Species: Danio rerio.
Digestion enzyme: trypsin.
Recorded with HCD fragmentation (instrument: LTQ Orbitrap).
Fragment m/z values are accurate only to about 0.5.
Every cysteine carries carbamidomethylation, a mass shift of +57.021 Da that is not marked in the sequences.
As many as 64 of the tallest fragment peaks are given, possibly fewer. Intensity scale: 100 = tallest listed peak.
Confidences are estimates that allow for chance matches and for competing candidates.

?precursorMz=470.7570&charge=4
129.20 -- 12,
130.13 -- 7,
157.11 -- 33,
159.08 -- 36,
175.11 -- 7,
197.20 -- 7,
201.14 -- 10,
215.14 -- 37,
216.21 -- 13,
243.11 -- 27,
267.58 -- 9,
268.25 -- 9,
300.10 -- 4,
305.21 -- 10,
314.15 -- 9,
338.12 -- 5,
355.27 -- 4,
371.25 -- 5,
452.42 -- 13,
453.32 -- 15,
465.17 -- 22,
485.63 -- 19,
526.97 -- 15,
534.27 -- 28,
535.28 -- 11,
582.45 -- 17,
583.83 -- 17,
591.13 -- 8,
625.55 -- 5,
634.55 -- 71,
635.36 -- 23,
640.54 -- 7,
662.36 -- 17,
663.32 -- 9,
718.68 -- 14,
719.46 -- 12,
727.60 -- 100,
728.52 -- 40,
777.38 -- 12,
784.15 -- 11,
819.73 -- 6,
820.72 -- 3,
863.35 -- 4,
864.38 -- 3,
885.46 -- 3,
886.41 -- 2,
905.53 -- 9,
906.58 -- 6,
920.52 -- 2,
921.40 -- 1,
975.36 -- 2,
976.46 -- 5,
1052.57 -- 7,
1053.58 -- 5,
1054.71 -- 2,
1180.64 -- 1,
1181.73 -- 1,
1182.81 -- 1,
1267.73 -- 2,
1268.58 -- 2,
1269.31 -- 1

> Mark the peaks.
175.11 y1+ +R, 338.12 y2+ +Y, 534.27 y4+ +PV, 267.58 y4++, 662.36 y5+ +K, 777.38 y6+ +D, 905.53 y7+ +K, 453.32 y7++, 1052.57 y8+ +F, 526.97 y8++, 1180.64 y9+ +Q, 591.13 y9++, 1267.73 y10+ +S, 634.55 y10++, 727.60 y11++ +W, 485.63 y11+++, 784.15 y12++ +I, 819.73 y13++ +A, 243.11 b2+ +IE, 314.15 b3+ +A, 157.11 y1-H2O+, 625.55 y10-H2O++, 215.14 a2+, 159.08 imm(W), 535.28 y4+ isotope, 663.32 y5+ isotope, 906.58 y7+ isotope, 1053.58 y8+ isotope, 1268.58 y10+ isotope

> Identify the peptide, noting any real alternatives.
IEAIWSQFKDKPVYR (prob. 0.99)

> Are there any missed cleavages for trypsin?
1, on the C-terminal side of K9.

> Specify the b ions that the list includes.
b2 and b3.